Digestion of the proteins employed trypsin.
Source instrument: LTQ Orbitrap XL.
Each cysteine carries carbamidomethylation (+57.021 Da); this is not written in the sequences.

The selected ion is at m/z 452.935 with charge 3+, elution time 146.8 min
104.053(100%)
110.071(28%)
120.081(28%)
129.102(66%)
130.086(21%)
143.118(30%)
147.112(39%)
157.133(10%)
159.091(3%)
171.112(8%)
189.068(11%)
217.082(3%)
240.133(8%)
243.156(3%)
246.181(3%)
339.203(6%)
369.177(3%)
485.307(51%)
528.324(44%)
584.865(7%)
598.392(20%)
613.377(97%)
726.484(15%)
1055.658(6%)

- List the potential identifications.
  MGISELKLPAAVK
Chance of being right: 0.99

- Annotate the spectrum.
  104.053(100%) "imm M"
110.071(28%) "none"
120.081(28%) "none"
129.102(66%) "y1-H2O"
130.086(21%) "y1-NH3"
143.118(30%) "GI-CO internal"
147.112(39%) "y1"
157.133(10%) "none"
159.091(3%) "none"
171.112(8%) "GI internal"
189.068(11%) "b2"
217.082(3%) "SE internal"
240.133(8%) "PAA internal"
243.156(3%) "y5(2+)"
246.181(3%) "y2"
339.203(6%) "PAAV internal"
369.177(3%) "none"
485.307(51%) "y5"
528.324(44%) "y10(2+)"
584.865(7%) "y11(2+)"
598.392(20%) "y6"
613.377(97%) "y12(2+)"
726.484(15%) "y7"
1055.658(6%) "none"

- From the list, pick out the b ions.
  b2.

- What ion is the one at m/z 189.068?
  Ion: b2. m/z: 189.068. Corresponds to the first 2 residues (MG), charge 1+.

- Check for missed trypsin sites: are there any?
  Total missed: 1 (after K7).